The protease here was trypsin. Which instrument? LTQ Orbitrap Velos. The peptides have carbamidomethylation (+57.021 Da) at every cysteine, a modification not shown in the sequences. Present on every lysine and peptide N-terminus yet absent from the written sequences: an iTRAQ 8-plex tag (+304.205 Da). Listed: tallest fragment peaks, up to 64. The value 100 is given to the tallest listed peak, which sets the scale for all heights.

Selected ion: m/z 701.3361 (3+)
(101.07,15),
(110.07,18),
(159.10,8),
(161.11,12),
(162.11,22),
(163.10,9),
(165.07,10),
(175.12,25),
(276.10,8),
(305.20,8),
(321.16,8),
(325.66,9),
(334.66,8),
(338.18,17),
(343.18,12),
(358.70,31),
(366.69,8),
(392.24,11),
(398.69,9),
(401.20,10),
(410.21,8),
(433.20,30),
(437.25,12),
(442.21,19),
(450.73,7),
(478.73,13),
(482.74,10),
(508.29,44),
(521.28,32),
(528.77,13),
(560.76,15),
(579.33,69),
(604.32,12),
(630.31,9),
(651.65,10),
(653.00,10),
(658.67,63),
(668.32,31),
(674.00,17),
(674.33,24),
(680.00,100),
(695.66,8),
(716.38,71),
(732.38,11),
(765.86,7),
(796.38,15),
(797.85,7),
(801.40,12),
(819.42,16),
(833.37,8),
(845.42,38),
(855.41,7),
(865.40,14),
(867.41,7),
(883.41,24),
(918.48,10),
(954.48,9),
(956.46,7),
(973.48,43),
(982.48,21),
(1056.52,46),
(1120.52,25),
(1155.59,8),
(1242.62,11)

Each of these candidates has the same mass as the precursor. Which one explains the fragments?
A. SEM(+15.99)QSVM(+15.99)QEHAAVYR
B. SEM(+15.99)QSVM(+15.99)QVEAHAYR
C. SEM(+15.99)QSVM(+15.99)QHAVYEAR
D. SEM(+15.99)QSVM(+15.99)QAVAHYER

A fits best.

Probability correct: 0.99
Ion assignments:
- 101.07: imm(Q)
- 110.07: imm(H)
- 175.12: y1
- 276.10: int M(+15.99)Q
- 321.16: y2-NH3
- 338.18: y2
- 358.70: y6^2
- 392.24: b1
- 437.25: y3
- 478.73: y8-NH3^2
- 508.29: y4
- 521.28: b2
- 528.77: y9-CH4SO^2
- 560.76: y9^2
- 579.33: y5
- 604.32: b3-CH4SO
- 668.32: b3
- 680.00: precursor-CH4SO^3
- 695.66: precursor-NH3^3
- 716.38: y6
- 732.38: b4-CH4SO
- 796.38: b4
- 819.42: b5-CH4SO
- 833.37: b12^2
- 845.42: y7
- 865.40: b5-H2O
- 883.41: b5
- 918.48: b6-CH4SO
- 954.48: a6
- 956.46: y8-NH3
- 973.48: y8
- 982.48: b6
- 1056.52: y9-CH4SO
- 1120.52: y9
- 1155.59: y10-CH4SO
- 1242.62: y11-CH4SO